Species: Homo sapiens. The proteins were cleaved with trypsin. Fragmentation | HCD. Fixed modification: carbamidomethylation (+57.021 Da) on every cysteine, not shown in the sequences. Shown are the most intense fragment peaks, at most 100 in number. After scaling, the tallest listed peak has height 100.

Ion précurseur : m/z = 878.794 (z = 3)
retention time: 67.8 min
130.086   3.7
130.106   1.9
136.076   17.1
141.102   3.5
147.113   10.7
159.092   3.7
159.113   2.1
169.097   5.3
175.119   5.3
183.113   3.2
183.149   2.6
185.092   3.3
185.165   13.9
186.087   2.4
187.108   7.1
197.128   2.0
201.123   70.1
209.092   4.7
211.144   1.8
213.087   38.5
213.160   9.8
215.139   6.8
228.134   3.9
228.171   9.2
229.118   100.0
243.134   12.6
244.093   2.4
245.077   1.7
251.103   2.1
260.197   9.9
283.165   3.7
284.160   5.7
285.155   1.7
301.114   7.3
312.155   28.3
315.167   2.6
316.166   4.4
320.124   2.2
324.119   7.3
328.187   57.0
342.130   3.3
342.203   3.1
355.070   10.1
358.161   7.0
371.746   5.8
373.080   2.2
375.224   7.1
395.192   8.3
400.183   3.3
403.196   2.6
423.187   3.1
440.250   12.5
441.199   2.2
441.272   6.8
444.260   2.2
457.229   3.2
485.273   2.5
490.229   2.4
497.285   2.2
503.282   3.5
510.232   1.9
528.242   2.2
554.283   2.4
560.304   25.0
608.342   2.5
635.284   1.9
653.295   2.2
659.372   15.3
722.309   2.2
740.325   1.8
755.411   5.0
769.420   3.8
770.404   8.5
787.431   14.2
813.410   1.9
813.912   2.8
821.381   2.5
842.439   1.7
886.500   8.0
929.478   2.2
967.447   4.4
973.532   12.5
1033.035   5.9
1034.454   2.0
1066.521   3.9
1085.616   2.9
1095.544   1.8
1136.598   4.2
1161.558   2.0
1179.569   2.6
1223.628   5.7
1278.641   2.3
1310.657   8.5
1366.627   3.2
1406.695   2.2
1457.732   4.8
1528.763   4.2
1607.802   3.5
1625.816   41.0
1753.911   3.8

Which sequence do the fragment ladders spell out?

The 3+ precursor at m/z 878.794 corresponds to a neutral mass of 2633.360 Da.

Series: y; read from: C-terminus; start: water plus a proton (19.018):
y1 147.113: +128.095 = K
y2 260.197: +113.084 = L/I
y3 375.224: +115.027 = D
y4 503.282: +128.058 = Q
y5 560.304: +57.022 = G
y6 659.372: +99.068 = V
y7 787.431: +128.059 = Q
y8 886.500: +99.069 = V
y9 973.532: +87.032 = S
y10 1136.598: +163.066 = Y
y11 1223.628: +87.030 = S
y12 1310.657: +87.029 = S
y13 1457.732: +147.075 = F
y14 1528.763: +71.031 = A
y15 1625.816: +97.053 = P
y16 1753.911: +128.095 = K
From the final y ion to the whole peptide (MH+): 880.46 = a gap of unknown composition

b-ion ladder, read starting at the N-terminus, from a single proton (1.007):
b2 229.118: +228.111 = possibly D + L/I, or E + V, or M + P (order not shown)
b3 328.187: +99.069 = V
b4 441.272: +113.085 = L/I

Across the two ladders, b 441.272 to the complement of y 1753.911: 440.19 = a gap of unknown composition

What the steps support is (228.111 Da)VL(440.19 Da)KPAFSSYSVQVGQDLK; they leave the rest open. I and L are not distinguished.

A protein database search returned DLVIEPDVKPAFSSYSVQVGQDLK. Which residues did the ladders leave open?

228.111: DL, 228.111 by calculation
440.19: EPDV, 440.191 by calculation
The peptide's calculated mass is 2633.359 Da.

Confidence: 99%
Peak assignments:
130.086,y1-NH3
136.076,immonium Y
141.102,int PA-CO
147.113,y1
159.113,int SV-CO
169.097,int PA
185.092,int PD-CO
185.165,int LV-CO
186.087,int GQ
187.108,int SV
201.123,a2
213.087,int PD
213.160,int LV
215.139,int IE-CO
228.134,int VQ
228.171,int VK
229.118,b2
243.134,int IE
244.093,int QD
251.103,int SY
260.197,y2
285.155,int QVG
301.114,int GQD
312.155,int PDV
315.167,int SVQ
316.166,int PAF
324.119,int EPD-H2O
328.187,b3
342.130,int EPD
342.203,int VIE
375.224,y3
400.183,int VGQD
403.196,int PAFS
440.250,int PDVK
441.199,int EPDV
441.272,b4
444.260,int KPAF
485.273,y4-H2O
490.229,int PAFSS
503.282,y4
560.304,y5
608.342,int PDVKPA
653.295,int PAFSSY
659.372,y6
769.420,y7-H2O
770.404,y7-NH3
787.431,y7
813.410,y15^2
813.912,y15^2 iso1
886.500,y8
973.532,y9
1033.035,y19^2
1136.598,y10
1179.569,b22-NH3^2
1223.628,y11
1310.657,y12
1457.732,y13
1528.763,y14
1607.802,y15-H2O
1625.816,y15
1753.911,y16